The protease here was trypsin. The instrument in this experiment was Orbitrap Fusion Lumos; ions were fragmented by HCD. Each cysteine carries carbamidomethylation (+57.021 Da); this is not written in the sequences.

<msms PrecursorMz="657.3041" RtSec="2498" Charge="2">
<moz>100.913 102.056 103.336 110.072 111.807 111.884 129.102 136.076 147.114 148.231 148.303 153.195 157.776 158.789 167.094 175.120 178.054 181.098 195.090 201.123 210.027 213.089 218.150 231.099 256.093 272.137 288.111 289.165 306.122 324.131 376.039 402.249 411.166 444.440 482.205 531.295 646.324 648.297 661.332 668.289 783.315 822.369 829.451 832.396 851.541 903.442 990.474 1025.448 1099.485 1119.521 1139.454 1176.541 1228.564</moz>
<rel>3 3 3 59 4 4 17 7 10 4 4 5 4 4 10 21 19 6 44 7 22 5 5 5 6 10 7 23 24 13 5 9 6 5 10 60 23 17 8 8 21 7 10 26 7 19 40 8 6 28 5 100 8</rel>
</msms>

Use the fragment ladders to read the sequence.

Neutral precursor mass: 1312.594 Da, from m/z 657.3041 at charge 2+.

The y series goes from the C-terminus, and its starting value is water plus a proton (19.018):
y1 175.120: +156.102 = R
y2 289.165: +114.045 = N
y4 531.295: +242.130 = possibly E + L/I, or K + N
y5 646.324: +115.029 = tentatively D
y6 832.396: +186.072 = W
y7 903.442: +71.046 = A
y8 990.474: +87.032 = S
y9 1119.521: +129.047 = E
y10 1176.541: +57.020 = G
Between the last y ion and the whole peptide (MH+): 137.06 = H

The b ions, taken from the N-terminus, build up from a proton (1.007):
b2 195.090: +194.083 = possibly G + H
b3 324.131: +129.041 = E
b4 411.166: +87.035 = S
b5 482.205: +71.039 = A
b6 668.289: +186.084 = W
b7 783.315: +115.026 = tentatively D
b9 1025.448: +242.133 = possibly E + L/I, or K + N
From the last b ion to the whole peptide (MH+ - H2O): 270.14 = possibly N + R

Sequence with mass gaps: HGESAW[115.026 Da][242.133 Da]NR.

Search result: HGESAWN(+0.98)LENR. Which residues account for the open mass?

115.026: N(+0.98), 115.027 by calculation
242.133: LE, 242.127 by calculation
The peptide's calculated mass is 1312.580 Da.

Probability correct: 99%
Fragment assignments: 175.120 = y1, 289.165 = y2, 531.295 = y4, 646.324 = y5, 832.396 = y6, 903.442 = y7, 990.474 = y8, 1119.521 = y9, 1176.541 = y10, 195.090 = b2, 324.131 = b3, 411.166 = b4, 482.205 = b5, 668.289 = b6, 783.315 = b7, 1025.448 = b9, 272.137 = y2-NH3, 306.122 = b3-H2O, 167.094 = a2, 648.297 = p-H2O++, 102.056 = E immonium, 110.072 = H immonium